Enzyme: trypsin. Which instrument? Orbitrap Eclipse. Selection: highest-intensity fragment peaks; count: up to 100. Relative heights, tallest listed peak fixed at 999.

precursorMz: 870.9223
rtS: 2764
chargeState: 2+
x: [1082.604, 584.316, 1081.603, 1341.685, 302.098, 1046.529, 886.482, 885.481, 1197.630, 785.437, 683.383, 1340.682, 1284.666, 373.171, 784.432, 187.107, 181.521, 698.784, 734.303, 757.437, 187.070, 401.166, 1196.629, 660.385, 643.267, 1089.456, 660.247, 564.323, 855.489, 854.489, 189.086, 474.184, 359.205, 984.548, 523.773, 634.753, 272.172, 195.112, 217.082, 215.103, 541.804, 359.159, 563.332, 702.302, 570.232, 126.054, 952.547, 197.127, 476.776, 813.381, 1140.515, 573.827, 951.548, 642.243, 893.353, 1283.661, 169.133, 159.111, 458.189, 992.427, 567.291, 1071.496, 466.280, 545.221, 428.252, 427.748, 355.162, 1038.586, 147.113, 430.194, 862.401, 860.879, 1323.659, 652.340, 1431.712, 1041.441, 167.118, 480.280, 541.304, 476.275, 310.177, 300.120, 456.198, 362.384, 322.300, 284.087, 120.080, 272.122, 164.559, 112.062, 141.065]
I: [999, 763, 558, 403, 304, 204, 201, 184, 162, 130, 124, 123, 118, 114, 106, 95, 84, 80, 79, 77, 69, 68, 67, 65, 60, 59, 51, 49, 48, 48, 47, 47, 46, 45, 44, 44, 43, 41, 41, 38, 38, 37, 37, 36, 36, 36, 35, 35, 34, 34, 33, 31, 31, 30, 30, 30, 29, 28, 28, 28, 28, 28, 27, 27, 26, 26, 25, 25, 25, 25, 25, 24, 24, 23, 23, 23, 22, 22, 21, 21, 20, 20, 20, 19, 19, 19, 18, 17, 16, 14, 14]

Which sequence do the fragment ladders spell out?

Converting the precursor at m/z 870.9223 (2+) to neutral mass gives 1739.830 Da.

y series read C-terminus first; origin at water plus a proton (19.018):
y2 272.172: +253.154 = possibly P + R (order not shown)
y3 359.205: +87.033 = S
y5 584.316: +225.111 = possibly P + Q (order not shown)
y6 683.383: +99.067 = V
y7 784.432: +101.049 = T
y8 885.481: +101.049 = T
y9 984.548: +99.067 = V
y10 1081.603: +97.055 = P
y11 1196.629: +115.026 = D
y12 1283.661: +87.032 = S
y13 1340.682: +57.021 = G
Subtract the last y ion from the whole peptide (MH+): 400.16 = a gap that this step does not resolve

b ladder (N-terminus first), start = proton (1.007):
b? 187.070: +186.063 = possibly W, or A + D, or E + G (order not shown)
b? 302.098: +115.028 = D
b? 401.166: +99.068 = V
b? 458.189: +57.023 = G
b? 545.221: +87.032 = S
b? 660.247: +115.026 = D

The steps fix [gap 186.063]DVGSDPVTTV[gap 225.111]S[gap 253.154], where a mass stands for residues that they leave open.

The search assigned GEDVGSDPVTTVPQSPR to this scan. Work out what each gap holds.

186.063: GE, 186.064 by calculation
225.111: PQ, 225.111 by calculation
253.154: PR, 253.154 by calculation
Total: 1739.833 Da calculated, 1739.830 Da from the precursor.

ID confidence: confident
Labelled peaks:
  187.070 b2
  272.122 internal-DVG
  272.172 y2
  284.087 b3-H2O
  300.120 internal-SDP
  302.098 b3
  359.159 internal-DVGS
  359.205 y3
  373.171 a4
  401.166 b4
  430.194 a5
  458.189 b5
  541.304 y10++
  545.221 b6
  567.291 y5-NH3
  584.316 y5
  642.243 b7-H2O
  660.247 b7
  683.383 y6
  784.432 y7
  885.481 y8
  886.482 y8 iso1
  984.548 y9
  1081.603 y10
  1196.629 y11
  1283.661 y12
  1323.659 y13-NH3
  1340.682 y13
Likely interfering peptide: SETSLNDSETNADADQRHPAPPPPPPPPPPPPR, charge 4, m/z 870.42; its peaks: b2 217.082, y4 466.280, y5 563.332, y6 660.385, y7 757.437, y8 854.489, y9 951.548